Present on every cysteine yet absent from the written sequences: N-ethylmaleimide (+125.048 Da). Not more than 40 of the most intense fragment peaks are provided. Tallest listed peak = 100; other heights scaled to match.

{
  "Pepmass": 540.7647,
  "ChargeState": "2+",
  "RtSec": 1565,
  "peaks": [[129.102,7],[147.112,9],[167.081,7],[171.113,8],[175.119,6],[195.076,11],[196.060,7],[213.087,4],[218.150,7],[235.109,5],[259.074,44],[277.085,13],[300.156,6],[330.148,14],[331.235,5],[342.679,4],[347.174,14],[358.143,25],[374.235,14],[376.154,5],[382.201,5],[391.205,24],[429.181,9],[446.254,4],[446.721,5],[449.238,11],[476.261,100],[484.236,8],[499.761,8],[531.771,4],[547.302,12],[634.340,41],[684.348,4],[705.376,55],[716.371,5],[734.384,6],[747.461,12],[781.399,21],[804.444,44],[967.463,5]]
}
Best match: EM[Oxidation]VASTDIAK, probability 99%
Formula: C44H77N11O18S; Calculated mass: 1079.5169 Da; Explained intensity: 49%; Residues the ladder does not order: E1-M2, T6-D7
Interpreted peaks: 147.112 [y1], 218.150 [y2], 331.235 [y3], 547.302 [y5], 634.340 [y6], 705.376 [y7], 804.444 [y8], 277.085 [b2], 376.154 [b3], 129.102 [y1-H2O], 213.087 [b2-CH4SO], 259.074 [b2-H2O], 358.143 [b3-H2O], 429.181 [b4-H2O], 171.113 [internal VA], 300.156 [internal DIA]

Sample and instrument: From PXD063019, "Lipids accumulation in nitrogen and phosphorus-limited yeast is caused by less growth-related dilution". The study covers Yarrowia lipolytica and Rhodotorula toruloides. Digest: trypsin. Precursors were fragmented using HCD.